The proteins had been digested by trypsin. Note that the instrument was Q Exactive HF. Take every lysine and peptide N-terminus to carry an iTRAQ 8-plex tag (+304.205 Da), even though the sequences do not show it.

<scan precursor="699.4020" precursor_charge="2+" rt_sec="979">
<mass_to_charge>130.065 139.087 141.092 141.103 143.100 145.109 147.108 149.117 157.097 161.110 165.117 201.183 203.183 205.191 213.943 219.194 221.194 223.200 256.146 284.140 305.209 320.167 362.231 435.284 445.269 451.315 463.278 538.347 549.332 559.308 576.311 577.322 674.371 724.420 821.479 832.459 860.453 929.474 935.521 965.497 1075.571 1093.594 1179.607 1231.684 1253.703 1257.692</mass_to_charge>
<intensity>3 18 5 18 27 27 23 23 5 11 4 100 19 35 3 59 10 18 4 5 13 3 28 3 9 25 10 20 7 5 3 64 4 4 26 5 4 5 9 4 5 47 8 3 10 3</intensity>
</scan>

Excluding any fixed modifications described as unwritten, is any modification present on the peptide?
No, there is none to report.

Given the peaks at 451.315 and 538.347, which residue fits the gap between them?
The interval measures 87.032 and matches serine (S), residue mass 87.032.

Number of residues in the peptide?
Peptide length = 7 residues.

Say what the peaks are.
y1 451.32, y2 538.35, y3 724.42, y4 821.48, y5 935.52, b1 362.23, b2 463.28, b3 577.32, b4 674.37, b5 860.45, b2-H2O 445.27, b3-H2O 559.31, b6-H2O 929.47, a2 435.28, a3 549.33, a5 832.46, cleaved tag 305.21

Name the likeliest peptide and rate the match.
1. GTNPWSK (firm, 99%)

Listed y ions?
y1, y2, y3, y4 and y5.

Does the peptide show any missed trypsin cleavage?
None.

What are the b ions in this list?
b1, b2, b3, b4 and b5.